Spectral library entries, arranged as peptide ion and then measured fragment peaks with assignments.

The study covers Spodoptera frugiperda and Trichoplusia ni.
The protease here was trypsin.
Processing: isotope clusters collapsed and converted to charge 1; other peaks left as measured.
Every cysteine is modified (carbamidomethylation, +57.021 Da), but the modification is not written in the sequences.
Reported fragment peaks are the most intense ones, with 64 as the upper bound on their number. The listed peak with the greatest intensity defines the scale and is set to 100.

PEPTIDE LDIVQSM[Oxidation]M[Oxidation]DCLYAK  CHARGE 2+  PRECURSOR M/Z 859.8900
110.072	6	?
129.102	22	y1-18
130.086	10	y1-17
136.076	12	immonium Y
147.113	23	y1
157.134	8	?
159.091	7	?
174.055	8	?
175.119	19	?
183.113	5	?
185.129	6	?
185.165	11	?
200.139	9	y2-18
201.124	13	a2
211.109	4	b2-18
213.160	5	?
218.150	17	y2
228.135	19	?
229.118	34	b2
242.150	5	?
244.092	5	?
258.109	5	?
261.156	11	?
314.208	5	a3
328.185	7	DIV internal
335.193	7	?
339.166	8	?
342.203	39	b3
343.161	10	?
357.176	7	?
374.241	7	?
381.214	16	y3
403.200	7	?
441.271	5	b4
486.240	5	?
494.298	5	y4
497.249	6	?
502.193	5	?
522.229	6	?
525.245	7	?
617.324	5	?
654.327	12	y5
688.868	10	?
769.358	6	y6
779.330	5	?
841.494	8	?
851.440	6	?
852.414	5	?
916.389	5	y7
950.443	6	?
978.500	10	?
999.425	5	y8-64
1021.468	16	?
1023.463	6	?
1086.460	23	y9-64
1090.588	7	?
1133.497	15	?
1136.513	7	?
1150.471	13	?
1196.502	7	?
1197.494	11	?
1214.520	10	y10-64
1260.511	5	y10-18
1718.878	100	?
Confidence in the match: 0.99

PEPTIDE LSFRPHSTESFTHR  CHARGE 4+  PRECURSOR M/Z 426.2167
110.072	69	immonium H
115.087	9	?
116.071	11	?
120.081	72	immonium F
129.102	22	?
130.069	29	?
130.086	10	?
136.076	28	?
143.082	7	?
143.118	10	?
147.113	17	?
155.118	8	?
156.593	8	y2^2
158.092	12	y1-17
171.076	9	?
173.128	13	a2
175.090	78	?
175.119	98	y1
187.144	45	?
201.123	8	b2
203.085	73	?
203.121	9	?
207.112	26	?
215.139	11	?
235.118	9	?
244.166	18	?
251.147	8	?
260.197	8	?
262.151	14	?
290.144	26	?
295.140	9	?
300.121	8	?
302.155	10	?
312.178	22	y2
375.235	8	?
391.208	13	SFR internal
413.225	38	y3
416.194	8	?
419.188	23	?
510.292	16	?
538.289	13	FRPH internal
550.228	70	?
560.291	25	y4
575.297	9	?
597.326	63	?
607.303	7	?
625.318	45	?
635.341	10	?
639.293	7	?
647.326	41	y5
649.297	100	?
694.340	15	?
710.410	9	a6
712.351	17	?
720.333	81	?
738.403	11	b6
758.356	13	y6-18
776.368	23	y6
795.389	11	?
832.376	17	?
877.416	10	y7
964.446	9	y8
1124.556	8	b10-18
1552.735	8	?
Confidence in the match: 0.99

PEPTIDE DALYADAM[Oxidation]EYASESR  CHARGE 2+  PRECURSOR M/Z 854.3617
110.072	3	?
120.081	4	?
133.043	3	?
136.076	67	immonium Y
138.055	3	?
158.092	3	y1-17
159.077	28	a2
175.119	16	y1
185.128	3	AL internal
187.071	92	b2
207.113	14	YA-28 internal
213.087	6	?
219.080	3	AM[Oxidation] internal
235.108	11	YA internal
245.125	5	y2-17
249.160	19	LY-28 internal
255.134	18	?
258.109	10	ADA internal
262.151	43	y2
272.160	15	a3
277.087	4	M[Oxidation]E internal
277.154	13	LY internal
300.155	100	b3
303.169	4	?
326.171	6	?
334.106	4	DAM[Oxidation] internal
348.192	5	ALY internal
350.135	27	YAD internal
371.194	4	?
376.189	4	?
385.154	3	?
391.193	9	y3
393.175	4	?
405.143	3	ADAM[Oxidation] internal
418.196	4	?
421.172	8	YADA internal
435.224	4	a4
463.219	12	b4
478.226	24	y4
506.261	4	a5
532.238	3	y5-17
534.256	3	b5
549.263	28	y5
633.251	3	?
712.326	35	y6
823.355	5	y7-18
841.369	28	y7
849.430	3	?
897.379	3	?
924.405	27	y8-64
988.402	16	y8
995.442	52	y9-64
1059.439	21	y9
1092.454	5	?
1095.462	5	b10-64
1110.470	65	y10-64
1156.449	4	y10-18
1174.468	28	y10
1181.507	77	y11-64
1227.488	4	y11-18
1245.505	31	y11
1326.563	3	?
1344.571	36	y12-64
1408.568	12	y12
Confidence in the match: 0.99